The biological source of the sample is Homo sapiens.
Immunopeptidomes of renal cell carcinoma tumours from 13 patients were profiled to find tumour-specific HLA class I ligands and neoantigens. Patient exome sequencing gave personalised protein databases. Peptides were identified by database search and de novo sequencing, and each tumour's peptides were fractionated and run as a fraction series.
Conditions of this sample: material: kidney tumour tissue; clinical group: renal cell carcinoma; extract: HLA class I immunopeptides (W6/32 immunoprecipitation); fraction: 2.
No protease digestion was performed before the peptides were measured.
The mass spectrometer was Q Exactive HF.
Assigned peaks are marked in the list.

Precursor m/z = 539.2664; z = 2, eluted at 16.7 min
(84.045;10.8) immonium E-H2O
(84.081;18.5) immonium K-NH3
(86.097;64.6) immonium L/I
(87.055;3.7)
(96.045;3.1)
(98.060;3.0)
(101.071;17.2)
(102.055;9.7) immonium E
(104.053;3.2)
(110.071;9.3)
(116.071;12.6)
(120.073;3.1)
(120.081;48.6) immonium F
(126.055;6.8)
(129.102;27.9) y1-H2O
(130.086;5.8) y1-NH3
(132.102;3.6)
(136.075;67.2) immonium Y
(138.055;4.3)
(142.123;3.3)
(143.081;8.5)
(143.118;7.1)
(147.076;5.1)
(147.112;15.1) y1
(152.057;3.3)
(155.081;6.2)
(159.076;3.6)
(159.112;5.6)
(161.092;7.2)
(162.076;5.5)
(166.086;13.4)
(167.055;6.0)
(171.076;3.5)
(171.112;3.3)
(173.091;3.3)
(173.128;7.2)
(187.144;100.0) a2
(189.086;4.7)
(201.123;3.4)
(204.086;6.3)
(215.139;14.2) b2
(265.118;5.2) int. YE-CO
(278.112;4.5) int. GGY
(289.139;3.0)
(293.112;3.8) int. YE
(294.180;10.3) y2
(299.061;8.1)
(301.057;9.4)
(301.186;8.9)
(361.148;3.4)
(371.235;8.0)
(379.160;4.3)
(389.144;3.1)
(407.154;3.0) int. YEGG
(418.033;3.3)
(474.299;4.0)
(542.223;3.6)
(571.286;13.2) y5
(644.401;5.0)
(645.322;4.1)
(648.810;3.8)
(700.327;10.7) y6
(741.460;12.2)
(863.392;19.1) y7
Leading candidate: TLYEGGYFK
Confidence: almost certain, 99%
Next best: none close
Modified residues: none; Theoretical neutral mass: 1076.5179 Da; Error: +0.4 ppm; Matched intensity: 63%; Bond coverage: 5 of 8; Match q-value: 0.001; Source protein: Ubiquitin-conjugating enzyme E2 R2 (UBE2R2, Q712K3); Taxon: Homo sapiens; Observed mass: 1076.518 Da; Order not shown by the fragments: T1-L2, G5-Y7